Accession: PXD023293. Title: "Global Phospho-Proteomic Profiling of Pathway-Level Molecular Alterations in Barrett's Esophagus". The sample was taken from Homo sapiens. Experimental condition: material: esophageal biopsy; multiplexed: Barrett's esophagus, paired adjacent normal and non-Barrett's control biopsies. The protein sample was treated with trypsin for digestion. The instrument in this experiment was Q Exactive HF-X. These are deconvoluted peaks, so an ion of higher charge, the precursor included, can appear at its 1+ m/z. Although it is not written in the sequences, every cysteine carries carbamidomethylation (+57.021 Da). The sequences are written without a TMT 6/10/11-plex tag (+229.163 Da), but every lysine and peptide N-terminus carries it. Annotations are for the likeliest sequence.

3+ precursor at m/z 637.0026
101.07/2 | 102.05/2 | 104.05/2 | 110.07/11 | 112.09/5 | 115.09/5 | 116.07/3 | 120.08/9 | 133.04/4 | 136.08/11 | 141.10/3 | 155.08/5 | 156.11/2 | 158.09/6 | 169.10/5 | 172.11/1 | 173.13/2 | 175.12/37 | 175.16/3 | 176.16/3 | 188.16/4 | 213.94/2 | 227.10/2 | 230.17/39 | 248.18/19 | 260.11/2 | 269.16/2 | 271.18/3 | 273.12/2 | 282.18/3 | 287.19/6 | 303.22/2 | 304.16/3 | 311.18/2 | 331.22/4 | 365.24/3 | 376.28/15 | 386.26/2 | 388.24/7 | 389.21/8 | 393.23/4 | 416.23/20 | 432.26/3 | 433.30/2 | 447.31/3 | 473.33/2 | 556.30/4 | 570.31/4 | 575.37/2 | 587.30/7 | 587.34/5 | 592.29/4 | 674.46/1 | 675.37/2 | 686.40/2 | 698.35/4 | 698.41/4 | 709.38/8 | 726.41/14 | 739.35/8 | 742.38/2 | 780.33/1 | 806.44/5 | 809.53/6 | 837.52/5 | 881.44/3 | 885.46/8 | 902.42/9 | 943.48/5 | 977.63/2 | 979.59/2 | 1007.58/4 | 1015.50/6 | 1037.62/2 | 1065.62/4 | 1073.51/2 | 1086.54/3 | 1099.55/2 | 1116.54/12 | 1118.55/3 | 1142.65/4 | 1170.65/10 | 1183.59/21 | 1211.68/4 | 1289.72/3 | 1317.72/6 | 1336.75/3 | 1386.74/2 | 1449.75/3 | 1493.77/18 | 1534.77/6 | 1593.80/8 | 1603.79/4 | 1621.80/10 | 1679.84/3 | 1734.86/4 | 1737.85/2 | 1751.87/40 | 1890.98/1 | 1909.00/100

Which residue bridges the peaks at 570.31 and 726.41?
Spacing 156.10 -> arginine (R), residue mass 156.10.

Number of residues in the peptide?
15 residues in total.

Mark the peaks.
precursor (1909.00) | whole tag (230.17) | y1 (175.12) | y10 (1183.59) | b2 (416.23) | y13 (1493.77) | b5 (726.41) | imm. Y (136.08) | b9 (1170.65) | b13 (1621.80) | imm. F (120.08) | y7 (902.42) | a13 (1593.80) | b5-NH3 (709.38) | y6 (739.35) | a2 (388.24) | b10 (1317.72) | b12 (1534.77) | b1 (287.19) | y1-NH3 (158.09) | y8 (1015.50) | imm. R-NH3 (112.09) | b6-NH3 (806.44) | y5 (592.29) | b8 (1007.58) | b4 (570.31) | a5 (698.41) | b13-H2O (1603.79) | a9 (1142.65) | imm. C(cam) (133.04) | y4 (432.26) | y2-NH3 (271.18) | y9 (1086.54) | a10 (1289.72) | internal PAL (282.18) | a8 (979.59) | imm. E (102.05) | internal PGR (311.18)

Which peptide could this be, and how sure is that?
GEPGRPALYFCGSIR
Est. probability: 0.99

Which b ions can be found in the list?
b1, b2, b4, b5, b8, b9, b10, b12 and b13.

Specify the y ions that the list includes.
y1, y4, y5, y6, y7, y8, y9, y10 and y13.